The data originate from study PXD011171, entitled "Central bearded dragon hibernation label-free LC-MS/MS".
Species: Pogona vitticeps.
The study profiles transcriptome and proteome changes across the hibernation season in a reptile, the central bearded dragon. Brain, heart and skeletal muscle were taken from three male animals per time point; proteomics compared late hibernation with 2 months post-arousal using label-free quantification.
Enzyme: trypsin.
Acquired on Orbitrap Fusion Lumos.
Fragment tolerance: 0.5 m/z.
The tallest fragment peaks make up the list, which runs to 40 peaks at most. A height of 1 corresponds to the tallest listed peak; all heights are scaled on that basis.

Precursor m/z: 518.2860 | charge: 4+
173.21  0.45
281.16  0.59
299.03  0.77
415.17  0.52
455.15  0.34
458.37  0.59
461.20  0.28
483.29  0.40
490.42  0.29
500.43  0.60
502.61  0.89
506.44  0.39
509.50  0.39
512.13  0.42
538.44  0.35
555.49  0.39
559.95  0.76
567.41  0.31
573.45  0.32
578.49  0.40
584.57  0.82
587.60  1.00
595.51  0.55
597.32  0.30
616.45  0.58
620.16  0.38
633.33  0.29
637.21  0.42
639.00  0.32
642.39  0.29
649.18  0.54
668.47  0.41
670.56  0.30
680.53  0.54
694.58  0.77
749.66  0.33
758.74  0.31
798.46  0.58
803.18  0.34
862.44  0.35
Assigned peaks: {"597.32": "y5", "668.47": "y6 +A", "587.60": "y10^2", "637.21": "y11^2 +V", "694.58": "y12^2 +D", "758.74": "y13^2 +Q", "173.21": "b3^2 +KSE", "458.37": "b4 +L", "555.49": "b5 +P", "798.46": "b7 +QD", "642.39": "b17^3 or y17-18^3"}
Plausible peptides:
- KSELPQDVYTIKALEAHK, probability 0.99
PTMs: none | Elemental formula: C93H152N24O29 | Theoretical neutral mass: 2069.1157 Da | Explained intensity: 29% | Backbone bonds with an ion: 8 of 17 | Protein match: Serine/threonine protein phosphatase 2A regulatory subunit (PPP2R5D, A0ABM5FHZ4) | Residues: 609-626 | Protein's organism: Pogona vitticeps | Neutral mass: 2069.115 Da